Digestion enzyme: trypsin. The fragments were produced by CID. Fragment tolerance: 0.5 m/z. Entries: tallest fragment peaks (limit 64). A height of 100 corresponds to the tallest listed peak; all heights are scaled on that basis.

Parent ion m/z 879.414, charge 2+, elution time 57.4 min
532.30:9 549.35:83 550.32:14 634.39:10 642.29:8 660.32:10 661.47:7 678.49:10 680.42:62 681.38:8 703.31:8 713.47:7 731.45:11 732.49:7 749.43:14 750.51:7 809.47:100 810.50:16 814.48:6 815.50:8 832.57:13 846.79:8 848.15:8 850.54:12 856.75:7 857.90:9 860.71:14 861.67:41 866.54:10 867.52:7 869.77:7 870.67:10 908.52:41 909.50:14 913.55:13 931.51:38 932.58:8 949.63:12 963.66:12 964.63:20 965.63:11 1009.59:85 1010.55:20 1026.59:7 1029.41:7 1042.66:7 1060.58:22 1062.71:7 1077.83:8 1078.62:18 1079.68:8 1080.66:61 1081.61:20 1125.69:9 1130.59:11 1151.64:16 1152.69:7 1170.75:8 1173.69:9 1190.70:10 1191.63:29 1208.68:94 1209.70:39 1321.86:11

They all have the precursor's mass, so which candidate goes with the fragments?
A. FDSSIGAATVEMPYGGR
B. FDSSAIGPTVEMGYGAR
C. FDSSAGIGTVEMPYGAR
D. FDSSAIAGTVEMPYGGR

A, i.e. FDSSIGAATVEMPYGGR. Totals of matched b and y ions: 15 for A, 4 for B, 4 for C and 12 for D.

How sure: 99%
Annotation: {"549.35": "y5", "680.42": "y6 +M", "809.47": "y7 +E", "908.52": "y8 +V", "1009.59": "y9 +T", "1080.66": "y10 +A", "1151.64": "y11 +A", "1208.68": "y12 +G", "1321.86": "y13 +I", "550.32": "b5", "678.49": "b7 +GA", "749.43": "b8 +A", "850.54": "b9 +T", "949.63": "b10 +V", "1078.62": "b11 +E", "1062.71": "y10-H2O", "1190.70": "y12-H2O", "660.32": "b7-H2O", "731.45": "b8-H2O", "832.57": "b9-H2O", "931.51": "b10-H2O", "1060.58": "b11-H2O", "532.30": "b5-H2O or y5-NH3", "1191.63": "b12-H2O or y12-NH3", "870.67": "prec-H2O^2+", "681.38": "y6 M+1", "750.51": "b8 M+1", "810.50": "y7 M+1", "909.50": "y8 M+1", "1010.55": "y9 M+1", "1079.68": "b11 M+1", "1081.61": "y10 M+1", "1152.69": "y11 M+1"}